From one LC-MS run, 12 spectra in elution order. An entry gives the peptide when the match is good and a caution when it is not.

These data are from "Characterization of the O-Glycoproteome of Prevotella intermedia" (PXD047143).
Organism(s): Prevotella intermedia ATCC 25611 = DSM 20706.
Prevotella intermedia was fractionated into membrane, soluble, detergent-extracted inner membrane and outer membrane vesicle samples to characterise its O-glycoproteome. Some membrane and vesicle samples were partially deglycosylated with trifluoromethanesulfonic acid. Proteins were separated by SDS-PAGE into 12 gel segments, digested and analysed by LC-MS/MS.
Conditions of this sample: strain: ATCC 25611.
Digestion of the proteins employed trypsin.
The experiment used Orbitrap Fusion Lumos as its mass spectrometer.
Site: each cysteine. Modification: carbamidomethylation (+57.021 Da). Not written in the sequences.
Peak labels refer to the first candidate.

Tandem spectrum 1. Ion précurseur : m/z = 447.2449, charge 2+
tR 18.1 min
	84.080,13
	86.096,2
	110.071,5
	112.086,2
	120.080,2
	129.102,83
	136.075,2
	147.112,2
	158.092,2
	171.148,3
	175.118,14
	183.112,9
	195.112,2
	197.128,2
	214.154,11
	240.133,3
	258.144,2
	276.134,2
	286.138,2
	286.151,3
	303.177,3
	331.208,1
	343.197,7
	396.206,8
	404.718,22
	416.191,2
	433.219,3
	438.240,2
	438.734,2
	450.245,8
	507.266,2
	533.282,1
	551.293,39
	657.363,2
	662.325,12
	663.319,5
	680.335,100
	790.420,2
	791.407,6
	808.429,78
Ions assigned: -
Best hit: unknown

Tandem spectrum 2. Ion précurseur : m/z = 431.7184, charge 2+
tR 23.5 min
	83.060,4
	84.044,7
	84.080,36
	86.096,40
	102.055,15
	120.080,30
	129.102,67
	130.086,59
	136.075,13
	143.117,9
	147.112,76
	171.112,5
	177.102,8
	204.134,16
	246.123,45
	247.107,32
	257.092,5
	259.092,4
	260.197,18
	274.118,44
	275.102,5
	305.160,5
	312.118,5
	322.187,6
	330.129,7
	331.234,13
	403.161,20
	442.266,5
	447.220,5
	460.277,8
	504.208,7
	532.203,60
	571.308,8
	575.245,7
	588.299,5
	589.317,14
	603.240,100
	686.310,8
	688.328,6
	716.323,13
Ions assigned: 147.11 y1 +K, 260.20 y2 +L, 331.23 y3 +A, 460.28 y4 +E, 571.31 y5 +E(-h2o), 403.16 b3 +QYE(-h2o), 532.20 b4 +E, 603.24 b5 +A, 716.32 b6 +L, 129.10 y1-H2O, 130.09 y1-NH3, 442.27 y4-H2O, 274.12 b2-H2O, 275.10 b2-NH3, 504.21 a4, 575.25 a5, 688.33 a6, 312.12 int E(-h2o)EA, 84.04 immonium E-H2O, 84.08 immonium K-NH3, 86.10 immonium L/I, 102.06 immonium E, 136.08 immonium Y
Best hit: QYE(-h2o)EALK
Confidence in the match: 25%
Next best: QYEE(-h2o)ALK, 5%
The fragments leave the site open.

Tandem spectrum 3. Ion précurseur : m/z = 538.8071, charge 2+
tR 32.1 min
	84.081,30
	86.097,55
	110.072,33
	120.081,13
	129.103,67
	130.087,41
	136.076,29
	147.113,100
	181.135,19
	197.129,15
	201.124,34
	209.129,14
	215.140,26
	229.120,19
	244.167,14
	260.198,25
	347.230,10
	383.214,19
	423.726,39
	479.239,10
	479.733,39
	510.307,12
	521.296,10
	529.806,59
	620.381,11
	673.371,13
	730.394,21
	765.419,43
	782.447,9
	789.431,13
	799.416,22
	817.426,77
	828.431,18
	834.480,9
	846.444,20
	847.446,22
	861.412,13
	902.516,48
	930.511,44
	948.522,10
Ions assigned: 147.11 y1 +K, 260.20 y2 +L, 347.23 y3 +S, 765.42 y7, 383.21 y7++, 510.31 b4, 673.37 b5 +Y, 730.39 b6 +G, 817.43 b7 +S, 930.51 b8 +L, 129.10 y1-H2O, 130.09 y1-NH3, 799.42 b7-H2O, 789.43 a7, 902.52 a8, 529.81 precursor-H2O++, 201.12 int SL, 84.08 immonium K-NH3, 86.10 immonium L/I, 136.08 immonium Y
Best hit: (ac)-RIPTYGSLK
Confidence in the match: 45%
Next best: (ac)-RLPTYGSLK, 45%
I/L variants: identical fragment masses.

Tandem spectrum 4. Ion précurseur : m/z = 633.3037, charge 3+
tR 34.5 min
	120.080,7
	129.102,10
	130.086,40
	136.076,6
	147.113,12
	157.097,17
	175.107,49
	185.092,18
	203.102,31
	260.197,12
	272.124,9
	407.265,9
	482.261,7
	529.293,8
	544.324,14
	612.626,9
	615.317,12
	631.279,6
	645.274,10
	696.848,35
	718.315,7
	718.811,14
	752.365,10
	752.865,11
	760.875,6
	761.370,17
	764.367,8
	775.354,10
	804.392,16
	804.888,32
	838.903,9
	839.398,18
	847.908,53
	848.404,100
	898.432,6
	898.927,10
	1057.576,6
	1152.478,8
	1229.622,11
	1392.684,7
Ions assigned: 147.11 y1 +K, 260.20 y2 +L, 407.27 y3 +F, 544.32 y4 +H, 1057.58 y8, 529.29 y8++, 1229.62 y10 +GD, 615.32 y10++, 1392.68 y11 +Y, 696.85 y11++, 761.37 y12++ +Q(deam), 804.89 y13++ +S, 848.40 y14++ +S, 898.93 y15++ +T, 203.10 b2 +TT, 129.10 y1-H2O, 130.09 y1-NH3, 752.37 y12-H2O++, 839.40 y14-H2O++, 185.09 b2-H2O, 272.12 b3-H2O, 175.11 a2, 120.08 immonium F, 136.08 immonium Y, 752.87 y12-H2O++ 13C
Best hit: TTSSQ(deam)YGDELRDHFLK
Confidence in the match: 80%
Next best: TTSSQYGDELRDHFLK as its M+1 isotope, 20%
The extra dalton could be deamidation or an isotope peak.

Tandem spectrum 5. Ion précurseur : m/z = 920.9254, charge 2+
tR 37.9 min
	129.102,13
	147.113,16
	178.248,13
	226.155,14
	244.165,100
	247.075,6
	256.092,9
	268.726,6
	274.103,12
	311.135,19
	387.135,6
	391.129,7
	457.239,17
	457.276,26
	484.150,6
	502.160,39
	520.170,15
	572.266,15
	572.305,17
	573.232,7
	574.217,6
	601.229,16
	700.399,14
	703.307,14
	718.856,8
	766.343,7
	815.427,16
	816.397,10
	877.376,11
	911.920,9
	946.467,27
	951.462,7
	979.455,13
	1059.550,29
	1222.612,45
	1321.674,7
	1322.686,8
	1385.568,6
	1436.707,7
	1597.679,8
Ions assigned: 147.11 y1 +K, 244.17 y2 +P, 457.28 y5 +GGV, 572.31 y6 +N(deam), 700.40 y7 +K, 815.43 y8 +D, 946.47 y9 +M, 1059.55 y10 +L, 1222.61 y11 +Y, 1321.67 y12 +V, 1436.71 y13 +D, 718.86 y13++, 274.10 b3 +EGS, 520.17 b5 +MD, 1597.68 b15, 129.10 y1-H2O, 226.16 y2-H2O, 256.09 b3-H2O, 387.14 b4-H2O, 502.16 b5-H2O, 601.23 b6-H2O, 877.38 b8-H2O, 911.92 precursor-H2O++, 247.08 int MD, 391.13 int GSMD, 1322.69 y12 13C
Best hit: EGSMDVYLMDKN(deam)GGVPK
Confidence in the match: 99%
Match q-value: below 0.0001

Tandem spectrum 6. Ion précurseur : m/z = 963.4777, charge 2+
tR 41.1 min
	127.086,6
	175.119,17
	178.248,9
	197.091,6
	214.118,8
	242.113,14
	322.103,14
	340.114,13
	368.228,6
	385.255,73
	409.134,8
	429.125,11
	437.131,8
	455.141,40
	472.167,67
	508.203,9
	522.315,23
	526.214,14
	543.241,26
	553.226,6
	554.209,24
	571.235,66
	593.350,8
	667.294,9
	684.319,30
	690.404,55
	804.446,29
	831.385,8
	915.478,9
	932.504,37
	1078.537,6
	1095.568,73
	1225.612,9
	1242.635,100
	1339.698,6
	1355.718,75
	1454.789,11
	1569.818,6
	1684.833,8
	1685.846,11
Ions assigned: 175.12 y1 +R, 385.26 y3 +PL, 522.32 y4 +H, 593.35 y5 +A, 690.40 y6 +P, 804.45 y7 +N, 932.50 y8 +Q, 1095.57 y9 +Y, 1242.64 y10 +F, 1355.72 y11 +L, 1454.79 y12 +V, 1569.82 y13 +D, 1684.83 y14 +D, 242.11 b2 +(+26)-QS, 472.17 b4 +DD, 571.24 b5 +V, 684.32 b6 +L, 831.39 b7 +F, 368.23 y3-NH3, 915.48 y8-NH3, 1078.54 y9-NH3, 1225.61 y10-NH3, 340.11 b3-NH3, 455.14 b4-NH3, 553.23 b5-H2O, 554.21 b5-NH3, 667.29 b6-NH3, 127.09 a1, 214.12 a2, 543.24 a5, 1685.85 y14 13C
Best hit: (+26)-QSDDVLFYQNPAHPLR
Confidence in the match: 80%

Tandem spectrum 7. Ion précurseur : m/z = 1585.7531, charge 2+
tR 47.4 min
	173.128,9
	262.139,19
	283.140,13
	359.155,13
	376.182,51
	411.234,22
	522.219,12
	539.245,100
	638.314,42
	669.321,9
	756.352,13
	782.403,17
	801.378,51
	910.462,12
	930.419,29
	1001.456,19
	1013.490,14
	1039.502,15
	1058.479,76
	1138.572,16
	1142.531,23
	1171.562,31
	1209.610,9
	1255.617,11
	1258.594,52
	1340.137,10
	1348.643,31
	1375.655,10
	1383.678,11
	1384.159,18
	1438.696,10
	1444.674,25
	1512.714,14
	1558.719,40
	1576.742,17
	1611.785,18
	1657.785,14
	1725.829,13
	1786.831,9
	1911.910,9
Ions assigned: 262.14 y2 +DK, 376.18 y3 +N, 539.25 y4 +Y, 638.31 y5 +V, 801.38 y6 +Y, 930.42 y7 +E, 1001.46 y8 +A, 1058.48 y9 +G, 1171.56 y10 +L, 1258.59 y11 +S, 1444.67 y12 +W, 1558.72 y13 +N, 1657.79 y14 +V, 1786.83 y15 +E, 1348.64 y24++, 1384.16 y25++ +A, 756.35 b9, 1013.49 b11 +KE, 1142.53 b12 +E, 1255.62 b13 +L, 1383.68 b14 +Q, 1512.71 b15 +E, 1611.79 b16 +V, 1725.83 b17 +N, 1911.91 b18 +W, 359.16 y3-NH3, 522.22 y4-NH3, 1340.14 y24-NH3++, 1375.66 y25-NH3++, 173.13 a2, 1576.74 precursor-NH3++, 283.14 int APGG, 411.23 int PGGAK
Best hit: SLSDAPGGAKEELQEVNWSLGAEYVYNDK as its M+1 isotope
Confidence in the match: 99%
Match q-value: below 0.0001

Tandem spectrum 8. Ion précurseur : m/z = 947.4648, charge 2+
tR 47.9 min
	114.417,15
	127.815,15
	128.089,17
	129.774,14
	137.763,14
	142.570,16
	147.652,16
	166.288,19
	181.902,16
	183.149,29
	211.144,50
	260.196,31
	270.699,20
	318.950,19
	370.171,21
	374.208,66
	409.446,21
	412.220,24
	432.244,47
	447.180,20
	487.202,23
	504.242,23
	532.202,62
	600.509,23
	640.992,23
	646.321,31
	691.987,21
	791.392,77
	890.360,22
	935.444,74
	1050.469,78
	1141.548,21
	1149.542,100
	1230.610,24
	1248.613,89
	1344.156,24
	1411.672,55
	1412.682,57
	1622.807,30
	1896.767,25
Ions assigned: 260.20 y2 +IK, 432.24 y4 +GD, 791.39 y7 +PFD, 935.44 y9 +GS, 1050.47 y10 +D, 1149.54 y11 +V, 1248.61 y12 +V, 1411.67 y13 +Y, 370.17 b5, 646.32 b7 +LY, 183.15 int PL-CO, 211.14 int PL, 374.21 int PLY, 532.20 int PFDGD, 1412.68 y13 13C
Best hit: AGGSPLYVVDGSPFDGDIK
Confidence in the match: 99%
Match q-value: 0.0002

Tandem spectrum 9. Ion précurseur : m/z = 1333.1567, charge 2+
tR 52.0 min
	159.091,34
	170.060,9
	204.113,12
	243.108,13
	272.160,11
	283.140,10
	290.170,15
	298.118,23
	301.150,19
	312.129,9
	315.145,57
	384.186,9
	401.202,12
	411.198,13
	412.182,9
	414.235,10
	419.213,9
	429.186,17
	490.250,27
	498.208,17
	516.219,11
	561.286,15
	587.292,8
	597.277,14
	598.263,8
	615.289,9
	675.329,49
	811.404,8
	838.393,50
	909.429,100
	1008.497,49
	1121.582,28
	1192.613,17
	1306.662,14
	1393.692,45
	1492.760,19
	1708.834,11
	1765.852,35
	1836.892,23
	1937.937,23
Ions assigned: 290.17 y2 +E(me)K, 419.21 y3 +E, 490.25 y4 +A, 561.29 y5 +A, 675.33 y6 +N, 838.39 y7 +Y, 909.43 y8 +A, 1008.50 y9 +V, 1121.58 y10 +L, 1192.61 y11 +A, 1306.66 y12 +N, 1393.69 y13 +S, 1492.76 y14 +V, 811.40 y15++ +E, 1708.83 y16 +S, 1765.85 y17 +G, 1836.89 y18 +A, 1937.94 y19 +T, 315.15 b2 +WQ, 429.19 b3 +N, 516.22 b4 +S, 615.29 b5 +V, 272.16 y2-H2O, 401.20 y3-H2O, 298.12 b2-NH3, 498.21 b4-H2O, 597.28 b5-H2O, 598.26 b5-NH3, 587.29 a5, 243.11 int QN, 283.14 int NSV-H2O, 301.15 int NSV, 414.24 int NSVL, 159.09 immonium W
Best hit: WQNSVLTAGSEVSNALVAYNAAEE(me)K
Confidence in the match: 90%
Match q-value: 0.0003

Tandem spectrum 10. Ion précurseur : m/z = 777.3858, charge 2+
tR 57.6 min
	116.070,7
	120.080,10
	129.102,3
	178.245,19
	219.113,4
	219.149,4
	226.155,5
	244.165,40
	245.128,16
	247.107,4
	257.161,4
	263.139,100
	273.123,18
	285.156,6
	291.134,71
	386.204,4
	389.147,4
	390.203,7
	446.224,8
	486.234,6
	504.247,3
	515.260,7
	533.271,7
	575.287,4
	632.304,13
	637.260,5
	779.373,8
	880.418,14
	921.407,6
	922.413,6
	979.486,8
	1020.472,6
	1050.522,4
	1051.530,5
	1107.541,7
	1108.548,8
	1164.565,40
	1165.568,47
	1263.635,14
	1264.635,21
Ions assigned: 244.17 y2 +PK, 446.22 y4 +SD, 632.30 y5 +W, 779.37 y6 +F, 880.42 y7 +T, 979.49 y8 +V, 1050.52 y9 +A, 1107.54 y10 +G, 1164.57 y11 +G, 1263.64 y12 +V, 291.13 b2 +(ac)-TF, 390.20 b3 +V, 504.25 b5 +GG, 575.29 b6 +A, 1108.55 b10, 129.10 y1-H2O, 226.16 y2-H2O, 273.12 b2-H2O, 486.23 b5-H2O, 116.07 a1, 263.14 a2, 285.16 int VGGA, 389.15 int WSD, 120.08 immonium F, 1165.57 y11 13C, 1264.64 y12 13C
Best hit: (ac)-TFVGGAVTFWSDPK
Confidence in the match: 80%

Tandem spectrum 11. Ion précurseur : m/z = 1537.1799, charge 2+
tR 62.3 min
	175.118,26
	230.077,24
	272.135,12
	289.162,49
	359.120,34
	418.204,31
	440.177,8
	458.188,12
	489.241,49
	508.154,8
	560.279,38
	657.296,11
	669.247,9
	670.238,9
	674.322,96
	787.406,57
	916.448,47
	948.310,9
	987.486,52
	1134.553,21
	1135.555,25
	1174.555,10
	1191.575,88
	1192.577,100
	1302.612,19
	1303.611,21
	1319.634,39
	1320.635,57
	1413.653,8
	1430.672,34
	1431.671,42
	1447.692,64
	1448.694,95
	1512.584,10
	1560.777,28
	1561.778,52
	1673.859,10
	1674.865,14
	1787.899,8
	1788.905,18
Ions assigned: 175.12 y1 +R, 289.16 y2 +N, 418.20 y3 +E, 489.24 y4 +A, 560.28 y5 +A, 674.32 y6 +N, 787.41 y7 +I, 916.45 y8 +E, 987.49 y9 +A, 1134.55 y10 +F, 1191.58 y11 +G, 1319.63 y12 +Q, 1447.69 y13 +Q, 1560.78 y14 +I, 230.08 b2 +DN, 359.12 b3 +E, 458.19 b4 +V, 272.14 y2-NH3, 657.30 y6-NH3, 1174.56 y11-NH3, 1302.61 y12-NH3, 1430.67 y13-NH3, 440.18 b4-H2O, 669.25 b6-H2O, 670.24 b6-NH3, 948.31 b8-NH3, 508.15 int NDMM(ox), 1135.56 y10 13C, 1192.58 y11 13C, 1303.61 y12-NH3 13C, 1320.64 y12 13C, 1431.67 y13-NH3 13C, 1448.69 y13 13C, 1561.78 y14 13C
Best hit: DNEVNDMM(ox)ATMNQIQQGFAEINAAENR as its M+3 isotope
Confidence in the match: 35%
Next best: DNEVNDM(ox)MATMNQIQQGFAEINAAENR as its M+3 isotope, 30%; DNEVNDMMATM(ox)NQIQQGFAEINAAENR as its M+3 isotope, 25%
The fragments leave the site open.

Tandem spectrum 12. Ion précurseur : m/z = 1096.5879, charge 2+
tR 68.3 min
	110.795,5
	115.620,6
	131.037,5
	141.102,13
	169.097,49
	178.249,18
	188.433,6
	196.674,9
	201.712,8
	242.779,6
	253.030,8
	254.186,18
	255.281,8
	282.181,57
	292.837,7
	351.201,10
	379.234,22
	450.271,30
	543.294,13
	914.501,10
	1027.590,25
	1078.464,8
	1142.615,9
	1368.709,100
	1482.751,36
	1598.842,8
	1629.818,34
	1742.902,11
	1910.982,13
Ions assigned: 914.50 y8, 1027.59 y9 +L, 1142.62 y10 +D, 1368.71 y12 +PE, 1482.75 y13 +N, 1629.82 y14 +F, 1742.90 y15 +I, 1910.98 y17 +PA, 169.10 b2 +(+26)-AA, 282.18 b3 +L, 379.23 b4 +P, 450.27 b5 +A, 141.10 a2, 254.19 a3, 543.29 int PAIFN
Best hit: (+26)-AALPAIFNPEDLNALEQALR
Confidence in the match: 90%
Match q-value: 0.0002